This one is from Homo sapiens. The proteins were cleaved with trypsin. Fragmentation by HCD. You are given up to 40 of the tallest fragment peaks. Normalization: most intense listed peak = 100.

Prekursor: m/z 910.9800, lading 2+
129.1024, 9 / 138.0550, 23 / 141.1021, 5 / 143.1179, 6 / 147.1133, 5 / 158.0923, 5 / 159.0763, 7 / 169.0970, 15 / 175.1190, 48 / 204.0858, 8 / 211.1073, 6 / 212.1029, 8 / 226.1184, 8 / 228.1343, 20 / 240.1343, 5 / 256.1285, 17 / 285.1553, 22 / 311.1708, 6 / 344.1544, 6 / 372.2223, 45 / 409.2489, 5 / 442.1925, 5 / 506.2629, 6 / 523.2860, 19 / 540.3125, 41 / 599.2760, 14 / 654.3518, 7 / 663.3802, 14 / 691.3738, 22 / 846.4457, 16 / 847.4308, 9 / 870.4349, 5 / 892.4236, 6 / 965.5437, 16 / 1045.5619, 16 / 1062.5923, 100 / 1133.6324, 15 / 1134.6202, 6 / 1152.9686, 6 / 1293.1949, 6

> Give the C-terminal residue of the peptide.
K, that is, lysine.

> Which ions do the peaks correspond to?
147.1133 = y1 +K | 372.2223 = y3 +PQ | 540.3125 = y5 +PA | 654.3518 = y6 +N | 965.5437 = y9 +PTL | 1062.5923 = y10 +P | 1133.6324 = y11 +A | 228.1343 = b2 +VQ | 285.1553 = b3 +G | 129.1024 = y1-H2O | 523.2860 = y5-NH3 | 1045.5619 = y10-NH3 | 211.1073 = b2-NH3 | 599.2760 = b7-H2O | 141.1021 = internal AP-CO | 159.0763 = internal AS | 169.0970 = internal AP | 212.1029 = internal NP | 226.1184 = internal PQ | 240.1343 = internal AAP | 344.1544 = internal QGAS

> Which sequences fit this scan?
VQGASSSAAPPTLNPAPQK
Confidence in the match: almost certain

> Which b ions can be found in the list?
b2 and b3.

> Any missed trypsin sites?
There are none.